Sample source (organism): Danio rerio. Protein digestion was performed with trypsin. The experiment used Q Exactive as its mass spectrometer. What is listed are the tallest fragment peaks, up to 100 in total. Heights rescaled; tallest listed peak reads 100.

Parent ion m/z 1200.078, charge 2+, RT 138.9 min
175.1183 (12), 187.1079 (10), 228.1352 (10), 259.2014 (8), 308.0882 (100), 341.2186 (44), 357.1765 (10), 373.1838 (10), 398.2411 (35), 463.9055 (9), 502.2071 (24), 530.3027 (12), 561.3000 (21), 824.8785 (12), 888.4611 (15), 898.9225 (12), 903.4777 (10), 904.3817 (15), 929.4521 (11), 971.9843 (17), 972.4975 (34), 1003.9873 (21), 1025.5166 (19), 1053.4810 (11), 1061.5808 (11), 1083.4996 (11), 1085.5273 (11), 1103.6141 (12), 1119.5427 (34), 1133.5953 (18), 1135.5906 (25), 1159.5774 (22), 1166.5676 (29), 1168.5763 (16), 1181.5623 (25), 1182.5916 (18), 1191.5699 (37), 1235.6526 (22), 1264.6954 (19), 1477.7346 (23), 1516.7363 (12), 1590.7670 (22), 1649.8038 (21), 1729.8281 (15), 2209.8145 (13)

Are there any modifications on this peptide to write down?
Yes, as follows: oxidation on M6.

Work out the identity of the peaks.
341.2186  y3 +PPK
398.2411  y4 +G
561.3000  y5 +Y
888.4611  y8 +NNV
1025.5166  y9 +H
1235.6526  y11 +PL
1649.8038  y15
898.9225  y16++ +M(+15.99)
1003.9873  y18++ +PI
1085.5273  y19++ +Y
1191.5699  precursor-NH3++

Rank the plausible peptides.
QTYPIM(+15.99)GENNPLHNNVYGPPK
ID confidence: very strong

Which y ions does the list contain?
y3, y4, y5, y8, y9, y11, y15, y16, y18 and y19.

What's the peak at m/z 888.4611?
Ion y8 is the peak at m/z 888.4611: the last 8 residues (NNVYGPPK), charge 1+.